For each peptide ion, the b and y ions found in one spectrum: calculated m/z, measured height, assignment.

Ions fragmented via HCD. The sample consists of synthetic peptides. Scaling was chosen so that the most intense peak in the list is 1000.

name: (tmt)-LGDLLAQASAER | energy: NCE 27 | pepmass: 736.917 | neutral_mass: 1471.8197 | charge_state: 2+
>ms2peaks
175.119	400 [y1]
343.254	310 [b1]
375.199	30 [y3]
400.276	70 [b2]
462.231	40 [y4]
515.303	1000 [b3]
533.268	50 [y5]
628.387	120 [b4]
661.326	50 [y6]
732.363	150 [y7]
741.471	200 [b5]
812.508	90 [b6]
845.448	90 [y8]
940.567	80 [b7]
958.532	540 [y9]
1073.559	30 [y10]
1098.636	50 [b9]
1130.580	190 [y11]
1298.715	140 [b11]

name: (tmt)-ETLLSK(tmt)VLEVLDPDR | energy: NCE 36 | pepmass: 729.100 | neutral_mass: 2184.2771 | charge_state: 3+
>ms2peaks
175.119	310 [y1]
359.213	60 [b1]
387.199	1000 [y3]
460.260	30 [b2]
565.863	80 [b6++]
573.345	40 [b3]
615.397	100 [b7++]
671.939	80 [b8++]
686.429	40 [b4]
714.378	20 [y6]
736.460	190 [b9++]
750.435	10 [y11++]
773.461	10 [b5]
785.995	120 [b10++]
806.977	10 [y12++]
842.537	60 [b11++]
900.050	660 [b12++]
914.043	20 [y14++]
956.505	20 [y8]
1006.090	50 [b14++]
1055.573	10 [y9]

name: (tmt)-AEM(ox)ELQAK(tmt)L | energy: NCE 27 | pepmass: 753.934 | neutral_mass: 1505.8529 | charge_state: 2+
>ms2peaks
301.207	300 [b1]
430.250	400 [b2]
489.360	230 [y2]
560.397	200 [y3]
577.285	60 [b3]
688.386	1000 [b8++]
706.328	190 [b4]
801.540	250 [y5]
819.412	130 [b5]
930.582	80 [y6]
947.471	90 [b6]
1018.508	60 [b7]
1077.618	100 [y7]
1206.660	70 [y8]

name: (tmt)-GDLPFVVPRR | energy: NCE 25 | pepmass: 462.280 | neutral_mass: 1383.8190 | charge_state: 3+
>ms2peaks
175.119	240 [y1]
214.640	220 [y3++]
264.174	150 [y4++]
313.708	140 [y5++]
402.219	560 [b2]
428.273	1000 [y3]
435.769	150 [y7++]
492.311	970 [y8++]
515.303	630 [b3]
527.341	270 [y4]
605.861	230 [b9++]
626.410	140 [y5]
759.424	590 [b5]
773.478	50 [y6]
858.492	340 [b6]
957.561	40 [b7]